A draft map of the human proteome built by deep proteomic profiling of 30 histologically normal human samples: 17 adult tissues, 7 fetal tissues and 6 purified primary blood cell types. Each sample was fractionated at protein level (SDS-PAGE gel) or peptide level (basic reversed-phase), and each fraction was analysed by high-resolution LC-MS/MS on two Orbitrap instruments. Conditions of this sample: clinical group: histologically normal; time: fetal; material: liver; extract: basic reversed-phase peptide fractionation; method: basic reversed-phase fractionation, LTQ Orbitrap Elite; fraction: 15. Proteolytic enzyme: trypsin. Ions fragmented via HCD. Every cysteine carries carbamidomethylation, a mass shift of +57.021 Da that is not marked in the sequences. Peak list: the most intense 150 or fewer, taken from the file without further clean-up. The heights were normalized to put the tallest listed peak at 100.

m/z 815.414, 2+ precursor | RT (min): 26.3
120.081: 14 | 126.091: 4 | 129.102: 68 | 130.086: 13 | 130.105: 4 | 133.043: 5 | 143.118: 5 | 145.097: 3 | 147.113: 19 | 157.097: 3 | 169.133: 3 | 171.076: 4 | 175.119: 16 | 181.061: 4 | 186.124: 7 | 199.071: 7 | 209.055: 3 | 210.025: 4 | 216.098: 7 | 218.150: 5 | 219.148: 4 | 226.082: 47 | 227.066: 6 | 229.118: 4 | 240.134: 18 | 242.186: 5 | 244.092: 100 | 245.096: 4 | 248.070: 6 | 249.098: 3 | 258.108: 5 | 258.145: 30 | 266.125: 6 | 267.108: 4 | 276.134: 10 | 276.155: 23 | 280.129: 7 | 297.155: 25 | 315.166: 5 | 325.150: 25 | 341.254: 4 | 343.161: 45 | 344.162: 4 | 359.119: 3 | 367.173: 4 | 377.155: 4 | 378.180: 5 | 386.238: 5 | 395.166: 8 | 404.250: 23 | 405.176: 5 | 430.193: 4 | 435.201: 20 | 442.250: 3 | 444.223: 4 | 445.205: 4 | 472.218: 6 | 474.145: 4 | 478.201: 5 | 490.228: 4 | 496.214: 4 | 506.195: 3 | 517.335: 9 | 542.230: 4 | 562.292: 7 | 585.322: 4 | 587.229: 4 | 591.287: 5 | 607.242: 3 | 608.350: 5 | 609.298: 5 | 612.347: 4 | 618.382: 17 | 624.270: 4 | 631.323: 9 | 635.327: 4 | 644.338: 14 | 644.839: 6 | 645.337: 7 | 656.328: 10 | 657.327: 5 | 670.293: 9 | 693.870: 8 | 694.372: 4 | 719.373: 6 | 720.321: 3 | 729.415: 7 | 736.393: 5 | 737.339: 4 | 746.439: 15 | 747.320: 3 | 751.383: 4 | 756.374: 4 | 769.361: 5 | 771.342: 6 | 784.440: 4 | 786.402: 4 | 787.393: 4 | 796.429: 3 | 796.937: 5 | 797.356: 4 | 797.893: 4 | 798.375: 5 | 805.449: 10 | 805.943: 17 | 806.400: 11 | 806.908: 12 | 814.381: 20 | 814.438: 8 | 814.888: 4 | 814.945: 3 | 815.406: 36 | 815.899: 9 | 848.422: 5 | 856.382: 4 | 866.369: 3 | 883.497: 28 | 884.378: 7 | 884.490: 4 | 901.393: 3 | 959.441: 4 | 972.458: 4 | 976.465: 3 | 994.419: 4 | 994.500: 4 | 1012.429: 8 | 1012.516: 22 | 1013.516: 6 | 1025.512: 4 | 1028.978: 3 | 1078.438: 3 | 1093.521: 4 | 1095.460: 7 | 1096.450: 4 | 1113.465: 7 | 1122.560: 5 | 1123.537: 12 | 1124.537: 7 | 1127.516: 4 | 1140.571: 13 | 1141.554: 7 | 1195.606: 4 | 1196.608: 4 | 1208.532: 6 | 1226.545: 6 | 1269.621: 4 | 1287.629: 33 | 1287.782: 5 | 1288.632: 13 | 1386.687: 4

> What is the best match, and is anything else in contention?
  ENVFQEHQTLKEK (firm, 99%)

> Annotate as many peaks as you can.
120.08 immonium F
129.10 y1-H2O
130.09 y1-NH3
130.11 y1-H2O 13C
147.11 y1
216.10 a2
226.08 b2-H2O
227.07 b2-NH3
242.19 internal LK
244.09 b2
245.10 b2 13C
249.10 internal EH-H2O
258.11 internal QE
258.15 y2-H2O
266.13 internal HQ
267.11 internal EH
276.13 internal FQ
276.16 y2
315.17 a3
325.15 b3-H2O
343.16 b3
344.16 b3 13C
367.17 internal HQT
377.16 internal QEH-H2O
386.24 y3-H2O
395.17 internal QEH
404.25 y3
405.18 internal FQE
442.25 y7^2
472.22 b4-H2O
490.23 b4
496.21 internal EHQT
517.34 y4
562.29 y9-NH3^2
618.38 y5
635.33 y10-H2O^2
644.34 y10^2
644.84 y10^2 13C
645.34 y10^2 13C2
693.87 y11^2
694.37 y11^2 13C
729.42 y6-NH3
746.44 y6
883.50 y7

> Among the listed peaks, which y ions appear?
y1, y2, y3, y4, y5, y6, y7, y10 and y11.

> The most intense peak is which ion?
The ion b2 gives the peak at m/z 244.092; it corresponds to the first 2 residues (EN), charge 1+.